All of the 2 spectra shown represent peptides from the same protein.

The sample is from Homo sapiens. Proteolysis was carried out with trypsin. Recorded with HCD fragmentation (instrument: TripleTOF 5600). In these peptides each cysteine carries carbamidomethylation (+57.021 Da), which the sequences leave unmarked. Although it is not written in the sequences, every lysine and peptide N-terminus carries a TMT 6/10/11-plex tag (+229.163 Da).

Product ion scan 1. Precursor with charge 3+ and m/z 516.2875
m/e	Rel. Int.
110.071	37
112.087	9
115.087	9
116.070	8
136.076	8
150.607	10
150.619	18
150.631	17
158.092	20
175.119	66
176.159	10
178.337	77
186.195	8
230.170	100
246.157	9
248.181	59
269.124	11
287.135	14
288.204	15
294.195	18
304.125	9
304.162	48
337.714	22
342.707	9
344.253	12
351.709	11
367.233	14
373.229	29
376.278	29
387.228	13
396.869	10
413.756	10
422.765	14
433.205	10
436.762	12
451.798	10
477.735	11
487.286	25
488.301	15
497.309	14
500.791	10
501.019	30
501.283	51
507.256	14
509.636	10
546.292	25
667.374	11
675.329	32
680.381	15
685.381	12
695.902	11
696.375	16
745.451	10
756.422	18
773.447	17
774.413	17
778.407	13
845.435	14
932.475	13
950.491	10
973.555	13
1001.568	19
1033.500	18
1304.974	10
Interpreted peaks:
175.119: y1+ +R
304.162: y2+ +E
433.205: y3+ +E
546.292: y4+ +L
675.329: y5+ +E
774.413: y6+ +V
845.435: y7+ +A
932.475: y8+ +S
1033.500: y9+ +T
351.709: b4++
773.447: b5+ +A
387.228: b5++
436.762: b6++ +V
1001.568: b7+ +E
501.283: b7++
158.092: y1-NH3+
287.135: y2-NH3+
497.309: b2-NH3+
685.381: b4-NH3+
342.707: b4-H2O++
756.422: b5-NH3+
745.451: a5+
112.087: R-NH3 immonium
230.170: intact tag
First choice: RQTSAVELEER (0.99)

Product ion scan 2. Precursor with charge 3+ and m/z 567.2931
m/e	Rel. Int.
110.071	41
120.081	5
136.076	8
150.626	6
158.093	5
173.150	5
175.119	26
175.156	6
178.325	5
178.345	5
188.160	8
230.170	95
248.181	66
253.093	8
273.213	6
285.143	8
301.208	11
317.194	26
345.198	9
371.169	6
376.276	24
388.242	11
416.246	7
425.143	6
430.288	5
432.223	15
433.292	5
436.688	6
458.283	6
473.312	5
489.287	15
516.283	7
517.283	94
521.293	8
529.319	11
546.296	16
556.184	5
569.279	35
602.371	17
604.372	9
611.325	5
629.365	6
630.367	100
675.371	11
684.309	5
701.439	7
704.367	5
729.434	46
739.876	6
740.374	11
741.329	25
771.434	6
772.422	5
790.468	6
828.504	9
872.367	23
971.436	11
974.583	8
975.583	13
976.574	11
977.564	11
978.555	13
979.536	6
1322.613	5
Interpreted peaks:
175.119: y1+ +R
317.194: y3+ +AA
432.223: y4+ +D
569.279: y5+ +H
285.143: y5++
684.309: y6+ +D
741.329: y7+ +G
371.169: y7++
872.367: y8+ +M
436.688: y8++
971.436: y9+ +V
301.208: b1+ +A
388.242: b2+ +S
517.283: b3+ +E
630.367: b4+ +L
729.434: b5+ +V
828.504: b6+ +V
158.093: y1-NH3+
273.213: a1+
489.287: a3+
602.371: a4+
701.439: a5+
253.093: internal DH
425.143: internal GDHD
110.071: H immonium
230.170: intact tag
First choice: ASELVVMGDHDAAR (0.99)

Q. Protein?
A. Myomesin-3 (MYOM3, Q5VTT5).

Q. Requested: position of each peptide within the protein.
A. RQTSAVELEER (87-97), ASELVVMGDHDAAR (461-474).

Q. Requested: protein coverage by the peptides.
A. The protein has 1437 residues and they cover 25 of them (2%).